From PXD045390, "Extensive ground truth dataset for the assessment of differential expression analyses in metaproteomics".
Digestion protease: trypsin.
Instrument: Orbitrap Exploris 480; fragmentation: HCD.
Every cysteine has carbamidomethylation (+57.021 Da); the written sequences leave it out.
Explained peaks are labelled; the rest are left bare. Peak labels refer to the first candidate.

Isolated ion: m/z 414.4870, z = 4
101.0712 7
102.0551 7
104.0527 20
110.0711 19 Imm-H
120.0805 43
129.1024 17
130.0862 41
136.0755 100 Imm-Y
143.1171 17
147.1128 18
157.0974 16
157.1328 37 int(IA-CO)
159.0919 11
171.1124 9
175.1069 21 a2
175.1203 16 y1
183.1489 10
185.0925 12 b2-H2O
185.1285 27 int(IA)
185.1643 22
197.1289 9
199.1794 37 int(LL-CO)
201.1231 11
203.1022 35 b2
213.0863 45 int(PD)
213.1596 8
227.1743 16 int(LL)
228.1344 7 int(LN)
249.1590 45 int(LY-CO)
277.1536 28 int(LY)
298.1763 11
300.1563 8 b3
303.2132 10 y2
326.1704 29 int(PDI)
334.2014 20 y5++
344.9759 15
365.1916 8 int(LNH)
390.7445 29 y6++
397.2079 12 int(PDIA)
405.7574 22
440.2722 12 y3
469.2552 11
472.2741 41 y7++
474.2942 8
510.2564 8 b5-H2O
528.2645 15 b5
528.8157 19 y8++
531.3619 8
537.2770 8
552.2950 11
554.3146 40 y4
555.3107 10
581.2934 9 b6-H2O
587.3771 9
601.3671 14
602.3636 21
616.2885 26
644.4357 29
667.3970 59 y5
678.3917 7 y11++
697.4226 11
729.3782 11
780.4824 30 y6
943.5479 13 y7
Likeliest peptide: TTPDIALYLLNHKR [99%]
Modified residues: none
Elemental formula: C75H123N21O21
Calculated mass: 1653.9202 Da
Precursor mass error: -0.8 ppm
Backbone bonds with an ion: 11 of 13
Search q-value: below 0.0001
Observed mass: 1653.919 Da
Order taken from the database: D4-I5